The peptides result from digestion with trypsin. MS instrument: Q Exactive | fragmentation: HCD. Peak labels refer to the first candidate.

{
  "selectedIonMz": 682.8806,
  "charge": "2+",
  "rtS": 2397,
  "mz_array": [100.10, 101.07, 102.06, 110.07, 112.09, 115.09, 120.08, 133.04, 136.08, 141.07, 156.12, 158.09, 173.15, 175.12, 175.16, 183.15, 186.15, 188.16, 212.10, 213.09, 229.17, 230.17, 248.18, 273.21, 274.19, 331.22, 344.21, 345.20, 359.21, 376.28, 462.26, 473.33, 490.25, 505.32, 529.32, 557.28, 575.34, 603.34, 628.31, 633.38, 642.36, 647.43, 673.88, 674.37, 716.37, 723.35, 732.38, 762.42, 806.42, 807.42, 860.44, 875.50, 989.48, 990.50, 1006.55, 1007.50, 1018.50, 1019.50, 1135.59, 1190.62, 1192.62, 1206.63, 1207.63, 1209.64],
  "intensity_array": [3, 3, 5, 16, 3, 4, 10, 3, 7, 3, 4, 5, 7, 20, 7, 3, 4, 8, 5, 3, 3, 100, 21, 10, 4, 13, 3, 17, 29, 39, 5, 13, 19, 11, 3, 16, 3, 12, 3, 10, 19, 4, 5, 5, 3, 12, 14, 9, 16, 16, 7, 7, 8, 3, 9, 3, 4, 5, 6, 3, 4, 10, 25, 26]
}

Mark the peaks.
mz,ion
376.28,y1
505.32,y2
633.38,y3
762.42,y4
875.50,y5
1006.55,y6
359.21,b1
490.25,b2
603.34,b3
732.38,b4
860.44,b5
989.48,b6
331.22,a1
462.26,a2
575.34,a3
673.88,p-H2O++
674.37,p-NH3++
101.07,Q immonium
102.06,E immonium
230.17,cleaved tag

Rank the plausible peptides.
[TMT6plex]-EMLEQEK[TMT6plex] (very strong)

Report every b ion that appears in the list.
b1, b2, b3, b4, b5 and b6.

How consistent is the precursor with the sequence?
A theoretical m/z of 682.8784 puts the error at +3.2 ppm.

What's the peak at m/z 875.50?
m/z: 875.50 | Ion: y5 | Description: the last 5 residues (LEQEK), charge 1+